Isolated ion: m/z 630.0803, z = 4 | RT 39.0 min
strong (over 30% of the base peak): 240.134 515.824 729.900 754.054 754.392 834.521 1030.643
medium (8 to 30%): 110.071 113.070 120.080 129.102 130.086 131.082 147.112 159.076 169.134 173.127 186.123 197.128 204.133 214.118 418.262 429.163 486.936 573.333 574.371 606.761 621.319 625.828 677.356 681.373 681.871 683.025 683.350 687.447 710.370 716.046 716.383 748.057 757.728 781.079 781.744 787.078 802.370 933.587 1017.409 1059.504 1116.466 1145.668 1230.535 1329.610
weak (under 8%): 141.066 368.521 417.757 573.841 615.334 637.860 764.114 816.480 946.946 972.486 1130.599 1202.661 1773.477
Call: GTVNVTREDSPSEDPVFLRTLGK, 0.99
Modified residues: none
Elemental formula: C108H177N31O38
Backbone bonds with an ion: 17 of 22
Taxon: Homo sapiens
Neutral mass: 2516.292 Da
Stretches of unproven order: G1-T2, T6-D9, T20-L21
Peak annotations: 120.080 = imm. F | 129.102 = y1-H2O | 130.086 = y1-NH3 | 131.082 = a2 | 141.066 = b2-H2O | 147.112 = y1 | 159.076 = b2 | 169.134 = internal PV-CO | 186.123 = y2-H2O | 197.128 = internal PV | 204.133 = y2 | 214.118 = internal VN | 240.134 = b3-H2O | 417.757 = y7++ | 418.262 = y4 | 429.163 = internal EDSP | 486.936 = y13+++ | 515.824 = y9++ | 573.333 = y10++ | 574.371 = y5 | 625.828 = precursor-NH3++++ | 637.860 = y11++ | 681.373 = y12++ | 681.871 = y12++ isotope | 683.025 = y18+++ | 687.447 = y6 | 716.046 = y19+++ | 716.383 = y19+++ isotope | 729.900 = y13++ | 754.054 = y20+++ | 754.392 = y20+++ isotope | 787.078 = y21+++ | 834.521 = y7 | 933.587 = y8 | 972.486 = b9 | 1030.643 = y9 | 1059.504 = b10 | 1130.599 = y20++ | 1145.668 = y10

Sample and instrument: The sample under study is from Homo sapiens. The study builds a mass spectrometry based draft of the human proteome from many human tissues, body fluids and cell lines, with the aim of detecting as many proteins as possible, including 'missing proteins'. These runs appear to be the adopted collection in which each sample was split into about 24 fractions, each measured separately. Digested with trypsin. The method of fragmentation was HCD.